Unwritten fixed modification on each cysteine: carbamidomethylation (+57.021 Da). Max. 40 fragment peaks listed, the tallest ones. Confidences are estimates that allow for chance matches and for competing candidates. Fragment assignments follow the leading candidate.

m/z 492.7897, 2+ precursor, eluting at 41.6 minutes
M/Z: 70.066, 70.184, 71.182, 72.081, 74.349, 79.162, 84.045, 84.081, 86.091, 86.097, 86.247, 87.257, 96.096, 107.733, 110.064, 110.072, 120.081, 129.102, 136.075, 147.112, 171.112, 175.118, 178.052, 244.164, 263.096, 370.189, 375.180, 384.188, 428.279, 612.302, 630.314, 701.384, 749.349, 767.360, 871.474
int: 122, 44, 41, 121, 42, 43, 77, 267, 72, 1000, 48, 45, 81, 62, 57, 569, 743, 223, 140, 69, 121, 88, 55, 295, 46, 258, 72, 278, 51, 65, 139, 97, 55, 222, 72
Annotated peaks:
imm(P)	70.066
imm(K-NH3)	84.081
imm(L/I)	86.097
y(1)-H2O	129.102
y(1)	147.112
b(2)	171.112
y(2)	244.164
y(4)	428.279
y(7)	701.384
y(9)	871.474
ID: IGLASDALPK (confident, 99%)
Modified residues: none | Precursor mass error: -0.3 ppm | Share of listed intensity explained: 40% | Cleavages seen: 6 of 9 | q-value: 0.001 | Taxon: Aspergillus brasiliensis | Observed mass: 983.565 Da

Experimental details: The biological source of the sample is Aspergillus brasiliensis CBS 101740. The sample: strain: CBS 101740; material: conidia; treatment: untreated control; dose: 0 J/cm2. Digestion was done with trypsin. The spectra were recorded on Q Exactive HF.